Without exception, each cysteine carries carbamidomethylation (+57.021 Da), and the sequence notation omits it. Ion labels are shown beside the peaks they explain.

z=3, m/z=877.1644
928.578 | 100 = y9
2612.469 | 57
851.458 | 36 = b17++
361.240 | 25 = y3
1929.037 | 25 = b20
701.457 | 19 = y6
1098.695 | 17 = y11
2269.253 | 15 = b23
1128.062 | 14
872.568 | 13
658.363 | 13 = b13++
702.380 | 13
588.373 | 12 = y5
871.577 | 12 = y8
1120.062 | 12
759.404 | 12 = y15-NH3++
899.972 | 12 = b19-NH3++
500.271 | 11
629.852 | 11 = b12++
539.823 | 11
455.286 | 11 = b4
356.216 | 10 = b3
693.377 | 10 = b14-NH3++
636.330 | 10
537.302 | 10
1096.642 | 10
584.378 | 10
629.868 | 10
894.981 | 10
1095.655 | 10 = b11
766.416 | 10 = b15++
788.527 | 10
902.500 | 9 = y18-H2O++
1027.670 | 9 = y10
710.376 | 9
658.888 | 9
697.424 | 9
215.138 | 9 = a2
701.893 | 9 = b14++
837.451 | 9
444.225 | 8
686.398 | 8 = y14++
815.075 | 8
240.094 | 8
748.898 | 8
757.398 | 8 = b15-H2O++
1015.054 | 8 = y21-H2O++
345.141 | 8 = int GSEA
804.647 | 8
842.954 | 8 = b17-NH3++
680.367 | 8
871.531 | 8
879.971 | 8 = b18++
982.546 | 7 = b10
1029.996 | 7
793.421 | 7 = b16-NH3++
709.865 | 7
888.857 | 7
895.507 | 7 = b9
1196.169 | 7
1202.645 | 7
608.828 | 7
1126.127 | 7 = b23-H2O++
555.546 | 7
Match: IEIVKGPASSLYGSEAVGGLINIITK
How sure: firm
Modified residues: none; Elemental formula: C119H201N29O37; Calculated monoisotopic mass: 2628.4738 Da; Precursor error: -0.9 ppm; Explained intensity: 58%; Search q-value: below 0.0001; Precursor neutral mass: 2628.471 Da; Order not fixed by the main ion series: I1-I3, K5-S9, G19-L20, N22-I23, I24-K26

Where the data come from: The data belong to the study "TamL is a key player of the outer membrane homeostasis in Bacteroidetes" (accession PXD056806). Taxonomy: Flavobacterium johnsoniae. Cleavage enzyme: trypsin. Instrument | timsTOF Pro.